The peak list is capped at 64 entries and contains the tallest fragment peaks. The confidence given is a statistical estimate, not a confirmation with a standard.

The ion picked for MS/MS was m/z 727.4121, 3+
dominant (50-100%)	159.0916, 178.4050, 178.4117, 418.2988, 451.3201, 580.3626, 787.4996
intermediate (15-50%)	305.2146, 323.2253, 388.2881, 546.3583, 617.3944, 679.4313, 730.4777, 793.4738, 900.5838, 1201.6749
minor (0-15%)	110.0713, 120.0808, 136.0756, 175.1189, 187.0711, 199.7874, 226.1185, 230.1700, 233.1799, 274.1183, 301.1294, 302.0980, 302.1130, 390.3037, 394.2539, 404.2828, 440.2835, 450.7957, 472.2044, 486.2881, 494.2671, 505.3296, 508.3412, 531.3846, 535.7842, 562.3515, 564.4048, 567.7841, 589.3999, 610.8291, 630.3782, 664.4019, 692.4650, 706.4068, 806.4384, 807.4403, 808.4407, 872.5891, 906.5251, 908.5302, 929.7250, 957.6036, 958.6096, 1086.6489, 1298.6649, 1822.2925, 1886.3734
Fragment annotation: 451.3201 y(1) +K[TMTpro], 580.3626 y(2) +E, 679.4313 y(3) +V, 793.4738 y(4) +N, 418.2988 b(1) +[TMTpro]-I, 546.3583 b(2) +Q, 617.3944 b(3) +A, 730.4777 b(4) +L, 787.4996 b(5) +G, 900.5838 b(6) +L, 957.6036 b(7) +G, 1086.6489 b(8) +E, 1201.6749 b(9) +D, 562.3515 y(2)-H2O, 390.3037 a(1), 589.3999 a(3), 872.5891 a(6), 187.0711 internal-GE, 274.1183 internal-DW-CO, 301.1294 internal-WN, 302.0980 internal-GED, 302.1130 internal-DW, 159.0916 imm. W, 305.2146 tag ion, 958.6096 b(7) M+1
Sequence: [TMTpro]-IQALGLGEDWNVEK[TMTpro] 99%
Matched intensity: 56%
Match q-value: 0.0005
Order not fixed by the main ion series: none

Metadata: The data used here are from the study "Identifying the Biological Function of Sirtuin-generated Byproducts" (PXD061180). Source organism: Homo sapiens. Conditions of this sample: strain: HCT116; material: cell lysate; extract: soluble fraction after 48-58 °C heat gradient; multiplexed treatments: water control, O-acetyl-ADP-ribose, ADP-ribose, nicotinamide, NAD, AMP (1 mM each). Protease used: trypsin. MS/MS on Orbitrap Fusion Lumos, fragmentation by HCD.